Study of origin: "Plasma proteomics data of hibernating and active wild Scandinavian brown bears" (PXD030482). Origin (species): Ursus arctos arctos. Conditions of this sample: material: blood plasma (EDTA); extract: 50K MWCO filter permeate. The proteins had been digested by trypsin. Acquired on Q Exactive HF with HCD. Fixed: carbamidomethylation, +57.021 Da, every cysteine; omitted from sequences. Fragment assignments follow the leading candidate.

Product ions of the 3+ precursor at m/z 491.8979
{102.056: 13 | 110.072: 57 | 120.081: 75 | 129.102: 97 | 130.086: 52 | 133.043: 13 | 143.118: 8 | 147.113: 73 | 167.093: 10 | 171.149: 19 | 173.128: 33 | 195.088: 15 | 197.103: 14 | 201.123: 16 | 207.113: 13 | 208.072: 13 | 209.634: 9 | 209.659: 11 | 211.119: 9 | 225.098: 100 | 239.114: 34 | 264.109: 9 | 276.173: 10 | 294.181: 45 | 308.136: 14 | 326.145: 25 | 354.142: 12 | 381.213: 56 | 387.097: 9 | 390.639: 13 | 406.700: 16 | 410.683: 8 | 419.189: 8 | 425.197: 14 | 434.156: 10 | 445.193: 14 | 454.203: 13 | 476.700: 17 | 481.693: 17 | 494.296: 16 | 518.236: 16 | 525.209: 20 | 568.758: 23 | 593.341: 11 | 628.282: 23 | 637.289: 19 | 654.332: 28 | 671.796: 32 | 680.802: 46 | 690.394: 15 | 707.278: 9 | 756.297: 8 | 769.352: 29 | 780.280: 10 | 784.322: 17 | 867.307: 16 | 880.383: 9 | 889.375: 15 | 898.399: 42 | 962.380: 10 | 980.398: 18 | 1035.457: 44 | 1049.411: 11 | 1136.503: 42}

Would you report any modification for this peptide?
No, none.

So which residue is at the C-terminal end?
K = lysine.

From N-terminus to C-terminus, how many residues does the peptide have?
Residues: 12.

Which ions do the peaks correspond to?
147.113,y1 +K
294.181,y2 +F
381.213,y3 +S
494.296,y4 +I
654.332,y5 +C
769.352,y6 +D
898.399,y7 +E
1035.457,y8 +H
518.236,y8 2+
1136.503,y9 +T
568.758,y9 2+
637.289,y10 2+ +H
680.802,y11 2+ +S
454.203,y11 3+
201.123,b2 +IS
410.683,b7 2+
980.398,b8 +C
129.102,y1-H2O
130.086,y1-NH3
276.173,y2-H2O
880.383,y7-H2O
628.282,y10-H2O 2+
671.796,y11-H2O 2+
962.380,b8-H2O
481.693,b8-H2O 2+
173.128,a2
197.103,int. SH-CO
211.119,int. HT-CO
225.098,int. SH
239.114,int. HT
308.136,int. SHT-H2O
326.145,int. SHT
102.056,imm(E)
110.072,imm(H)
120.081,imm(F)
133.043,imm(C(cam))

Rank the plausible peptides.
ISHTHEDCISFK
Assignment confidence: 0.99
Other possibilities: nothing close